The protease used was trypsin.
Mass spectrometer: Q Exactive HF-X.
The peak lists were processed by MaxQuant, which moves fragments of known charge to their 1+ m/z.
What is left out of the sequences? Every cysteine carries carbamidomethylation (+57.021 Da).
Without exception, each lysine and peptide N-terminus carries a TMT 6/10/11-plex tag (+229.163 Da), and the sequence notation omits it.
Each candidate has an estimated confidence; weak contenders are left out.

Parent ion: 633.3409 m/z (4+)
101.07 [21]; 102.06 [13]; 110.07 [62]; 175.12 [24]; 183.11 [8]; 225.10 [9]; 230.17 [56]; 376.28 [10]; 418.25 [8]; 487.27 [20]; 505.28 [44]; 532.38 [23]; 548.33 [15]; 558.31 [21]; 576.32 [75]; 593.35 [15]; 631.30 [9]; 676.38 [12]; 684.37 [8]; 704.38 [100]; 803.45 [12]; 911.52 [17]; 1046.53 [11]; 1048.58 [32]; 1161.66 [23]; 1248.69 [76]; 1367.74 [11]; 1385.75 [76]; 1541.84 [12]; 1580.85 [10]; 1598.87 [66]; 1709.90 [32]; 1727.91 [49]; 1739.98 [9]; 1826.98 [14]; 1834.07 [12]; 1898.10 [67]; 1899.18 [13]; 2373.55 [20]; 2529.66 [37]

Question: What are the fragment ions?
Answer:
mz,ion
175.12,y1
532.38,y2
911.52,y5
1048.58,y6
1161.66,y7
1248.69,y8
1385.75,y9
1541.84,y11
1598.87,y12
1727.91,y13
1826.98,y14
418.25,b2
505.28,b3
576.32,b4
704.38,b5
803.45,b6
1046.53,b9
1367.74,y9-18
684.37,y9-18^2+
1580.85,y12-18
1709.90,y13-18
487.27,b3-18
558.31,b4-18
548.33,a4
676.38,a5
225.10,internal HS
101.07,immonium Q
102.06,immonium E
110.07,immonium H
230.17,cleaved tag

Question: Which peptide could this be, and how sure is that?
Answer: TSSAQVEGGVHSLHSYEKR
Match confidence: 99%

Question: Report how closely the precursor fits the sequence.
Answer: With a calculated m/z of 633.3408, the error comes to +0.1 ppm.

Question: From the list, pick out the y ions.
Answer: y1, y2, y5, y6, y7, y8, y9, y11, y12, y13 and y14.